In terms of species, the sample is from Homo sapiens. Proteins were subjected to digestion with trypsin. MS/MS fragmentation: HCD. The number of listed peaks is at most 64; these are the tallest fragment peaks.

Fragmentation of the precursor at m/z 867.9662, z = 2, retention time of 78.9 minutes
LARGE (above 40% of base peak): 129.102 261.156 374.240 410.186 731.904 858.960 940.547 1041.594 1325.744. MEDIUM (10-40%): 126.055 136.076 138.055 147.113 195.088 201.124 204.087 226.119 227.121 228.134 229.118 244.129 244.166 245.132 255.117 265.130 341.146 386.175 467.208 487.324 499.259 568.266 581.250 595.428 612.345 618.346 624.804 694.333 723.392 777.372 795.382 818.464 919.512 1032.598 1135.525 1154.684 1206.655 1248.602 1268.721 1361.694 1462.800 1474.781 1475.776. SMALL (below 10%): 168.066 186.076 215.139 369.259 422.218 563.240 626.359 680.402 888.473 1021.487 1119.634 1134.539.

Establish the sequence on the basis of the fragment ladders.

The precursor ion at m/z 867.9662 carries charge 2+, so its neutral mass is 1733.918 Da.

y ions, from the C-terminus, starting at water plus a proton (19.018):
y1 147.113: +128.095 = K
y2 261.156: +114.043 = N
y3 374.240: +113.084 = L/I
y4 487.324: +113.084 = L/I
y ion 940.547: +453.223 = a gap, left open
y ion 1041.594: +101.047 = T
y ion 1154.684: +113.090 = L/I
y ion 1268.721: +114.037 = N
y ion 1325.744: +57.023 = G
y ion 1462.800: +137.056 = H
The whole peptide (MH+) lies 272.13 above the last y ion, matching a gap, left open

The b ions, taken from the N-terminus, build up from a proton (1.007):
b ion 410.186: +409.179 = a gap, left open
b ion 467.208: +57.022 = G
b ion 581.250: +114.042 = N
b ion 694.333: +113.083 = L/I
b ion 795.382: +101.049 = T
b ion 1021.487: +226.105 = a gap (could be E + P, in either order)
b ion 1135.525: +114.038 = N
b ion 1248.602: +113.077 = L/I
b ion 1361.694: +113.092 = L/I
b ion 1474.781: +113.087 = L/I
Subtracting water and the last b ion from MH+: 242.13 = a gap (could be E + L/I, or K + N, in either order)

Putting the steps together: [272.13 Da]HGNLT[226.105 Da]NLLLNK. This is not a full sequence. L = Leu or Ile.

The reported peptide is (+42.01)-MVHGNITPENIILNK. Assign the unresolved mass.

272.13 Da is (+42.01)-MV, whose residues add up to 272.119.
226.105 Da is PE, whose residues add up to 226.095.
Its calculated mass is 1733.913 Da, and the precursor gives 1733.918.

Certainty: 99%
Peaks accounted for: y1 147.113 | y2 261.156 | y3 374.240 | y4 487.324 | y8 940.547 | y9 1041.594 | y10 1154.684 | y11 1268.721 | y12 1325.744 | y13 1462.800 | y13++ 731.904 | b3 410.186 | b4 467.208 | b5 581.250 | b6 694.333 | b7 795.382 | b9 1021.487 | b10 1135.525 | b10++ 568.266 | b11 1248.602 | b11++ 624.804 | b12 1361.694 | b13 1474.781 | y1-H2O 129.102 | y2-NH3 244.129 | y13-NH3++ 723.392 | b2-H2O 255.117 | b5-H2O 563.240 | b7-H2O 777.372 | a2 245.132 | prec-H2O++ 858.960 | int(HG) 195.088 | int(IT) 215.139 | int(NI) 228.134 | int(PEN) 341.146 | int(HGNI) 422.218 | int(PENIIL) 680.402 | b13 isotope 1475.776